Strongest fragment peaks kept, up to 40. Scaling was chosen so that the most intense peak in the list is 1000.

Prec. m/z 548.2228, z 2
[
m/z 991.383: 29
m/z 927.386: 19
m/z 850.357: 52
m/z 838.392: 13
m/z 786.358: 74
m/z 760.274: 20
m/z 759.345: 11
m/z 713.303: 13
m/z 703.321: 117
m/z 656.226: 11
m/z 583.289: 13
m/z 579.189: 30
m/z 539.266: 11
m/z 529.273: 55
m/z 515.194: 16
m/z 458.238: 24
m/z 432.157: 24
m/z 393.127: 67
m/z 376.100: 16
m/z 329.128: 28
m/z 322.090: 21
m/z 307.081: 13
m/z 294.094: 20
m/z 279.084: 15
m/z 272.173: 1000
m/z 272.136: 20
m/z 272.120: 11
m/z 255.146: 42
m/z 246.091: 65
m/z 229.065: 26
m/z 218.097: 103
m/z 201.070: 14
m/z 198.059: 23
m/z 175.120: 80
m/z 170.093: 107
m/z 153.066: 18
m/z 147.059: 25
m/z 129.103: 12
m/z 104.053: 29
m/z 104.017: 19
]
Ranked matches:
1. NMM(ox)C(pam)AADPR	firm
Formula: C41H70N14O15S3 | Calculated mass: 1094.4307 Da | Error: +0.3 ppm | Share of listed intensity explained: 81% | Cleavages seen: 6 of 8 | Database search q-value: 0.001 | Neutral mass: 1094.431 Da | Order taken from the database: N1-M2, A6-D7
Assignments:
  272.173 y(2)
  703.321 y(6)
  218.097 a(2)
  175.120 y(1)
  786.358 y(7)-CH4SO
  393.127 b(3)
  246.091 b(2)
  529.273 y(5)
  850.357 y(7)
  255.146 y(2)-NH3
  104.053 imm(M)
  329.128 b(3)-CH4SO
  229.065 b(2)-NH3
  432.157 C(pam)AAD internal
  458.238 y(4)
  322.090 M(ox)C(pam) internal
  294.094 M(ox)C(pam)-CO internal
  760.274 b(7)-CH4SO
  376.100 b(3)-NH3
  279.084 MM(ox) internal

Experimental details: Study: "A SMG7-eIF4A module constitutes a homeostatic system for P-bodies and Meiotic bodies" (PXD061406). Biological source: Arabidopsis thaliana. enzyme=trypsin. Acquisition details: instrument LTQ Orbitrap Elite, fragmentation HCD.